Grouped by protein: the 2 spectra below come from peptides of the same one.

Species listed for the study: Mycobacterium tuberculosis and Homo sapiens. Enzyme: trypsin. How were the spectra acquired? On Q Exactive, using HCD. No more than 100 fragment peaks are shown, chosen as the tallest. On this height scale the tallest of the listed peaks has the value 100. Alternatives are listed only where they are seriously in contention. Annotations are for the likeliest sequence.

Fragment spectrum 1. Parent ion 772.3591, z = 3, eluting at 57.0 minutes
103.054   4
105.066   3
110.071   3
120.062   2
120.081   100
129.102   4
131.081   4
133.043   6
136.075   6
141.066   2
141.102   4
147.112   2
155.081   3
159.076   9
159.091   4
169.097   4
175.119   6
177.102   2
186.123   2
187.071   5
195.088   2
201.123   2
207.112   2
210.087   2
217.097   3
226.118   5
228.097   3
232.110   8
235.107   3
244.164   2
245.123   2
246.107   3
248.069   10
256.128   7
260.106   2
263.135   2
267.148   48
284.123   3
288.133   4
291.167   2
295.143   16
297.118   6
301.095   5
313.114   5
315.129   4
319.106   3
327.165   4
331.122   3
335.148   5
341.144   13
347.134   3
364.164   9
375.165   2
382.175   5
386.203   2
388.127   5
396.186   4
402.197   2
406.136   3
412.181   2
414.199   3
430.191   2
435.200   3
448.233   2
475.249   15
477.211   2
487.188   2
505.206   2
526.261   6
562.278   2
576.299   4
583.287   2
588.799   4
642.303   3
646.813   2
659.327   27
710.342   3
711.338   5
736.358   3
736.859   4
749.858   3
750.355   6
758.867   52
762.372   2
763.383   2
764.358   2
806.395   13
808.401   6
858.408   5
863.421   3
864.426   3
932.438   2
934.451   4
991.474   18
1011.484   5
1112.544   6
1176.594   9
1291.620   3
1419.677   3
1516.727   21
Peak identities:
y1 175.119
y2 335.148
y3 448.233
y4 562.278
y5 659.327
y6 806.395
y7 934.451
y8 991.474
y9 1176.594
y9++ 588.799
y10 1291.620
y12 1419.677
y12++ 710.342
y13 1516.727
y13++ 758.867
y14++ 808.401
b2 295.143
b3 382.175
y5-NH3 642.303
y13-H2O++ 749.858
y13-NH3++ 750.355
b3-H2O 364.164
b4-H2O 435.200
a2 267.148
int(SA-CO) 131.081
int(SA-H2O) 141.066
int(PG) 155.081
int(SA) 159.076
int(AD) 187.071
int(FS-CO) 207.112
int(FS-H2O) 217.097
int(PGA) 226.118
int(SAS-H2O) 228.097
int(C(cam)V-CO) 232.110
int(FS) 235.107
int(SAS) 246.107
int(SC(cam)) 248.069
int(C(cam)V) 260.106
int(ASC(cam)-H2O) 301.095
int(ASC(cam)) 319.106
int(PGAD) 341.144
int(SC(cam)V) 347.134
int(SASC(cam)) 406.136
int(PGADK(cam)) 526.261
imm(F) 120.081
imm(C(cam)) 133.043
Suggested sequence: FFSASC(cam)VPGADK(cam)GQFPNLC(cam)R (prob. 0.90)

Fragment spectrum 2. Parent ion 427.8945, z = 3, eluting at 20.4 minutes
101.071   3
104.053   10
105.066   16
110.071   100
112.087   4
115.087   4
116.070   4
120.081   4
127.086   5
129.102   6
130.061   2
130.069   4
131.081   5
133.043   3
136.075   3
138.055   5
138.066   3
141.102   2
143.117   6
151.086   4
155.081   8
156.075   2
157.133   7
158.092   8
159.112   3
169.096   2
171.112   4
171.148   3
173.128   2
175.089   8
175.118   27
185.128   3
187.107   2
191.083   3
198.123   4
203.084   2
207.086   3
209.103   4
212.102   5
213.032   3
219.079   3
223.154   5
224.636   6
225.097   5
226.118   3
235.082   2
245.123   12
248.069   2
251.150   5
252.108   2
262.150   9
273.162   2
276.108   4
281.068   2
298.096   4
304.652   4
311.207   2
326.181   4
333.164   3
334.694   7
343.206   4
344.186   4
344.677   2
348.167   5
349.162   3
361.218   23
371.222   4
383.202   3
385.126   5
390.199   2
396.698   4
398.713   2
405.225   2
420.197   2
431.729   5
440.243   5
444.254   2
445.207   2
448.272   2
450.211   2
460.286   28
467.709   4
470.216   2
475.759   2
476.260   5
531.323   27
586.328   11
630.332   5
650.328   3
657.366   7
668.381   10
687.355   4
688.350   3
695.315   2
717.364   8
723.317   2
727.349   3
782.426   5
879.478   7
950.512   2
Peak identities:
y1 175.118
y2 262.150
y3 361.218
y4 460.286
y5 531.323
y6 668.381
y6++ 334.694
y7 782.426
y8 879.478
y8++ 440.243
y9 950.512
y9++ 475.759
y11+++ 390.199
b2 185.128
y1-NH3 158.092
y2-NH3 245.123
y3-H2O 343.206
y6-NH3++ 326.181
y7-NH3++ 383.202
y8-NH3++ 431.729
b7-CH4SO 687.355
a2 157.133
int(AP-CO) 141.102
int(AV-CO) 143.117
int(VS-CO) 159.112
int(AP) 169.096
int(AV) 171.112
int(VS) 187.107
int(AM(ox)-CO) 191.083
int(HA) 209.103
int(PN) 212.102
int(AM(ox)) 219.079
int(NH) 252.108
int(PNH) 349.162
int(APNH) 420.197
imm(M) 104.053
imm(H) 110.071
imm(R-NH3) 112.087
Suggested sequence: LAM(ox)APNHAVVSR (prob. 0.99)

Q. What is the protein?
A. Lactotransferrin (LTF, P02788, Homo sapiens).

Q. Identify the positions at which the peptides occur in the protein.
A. FFSASCVPGADKGQFPNLCR (171-190), LAMAPNHAVVSR (610-621).

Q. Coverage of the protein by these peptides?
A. The sequence coverage is 32 of 710 residues, equal to 5%.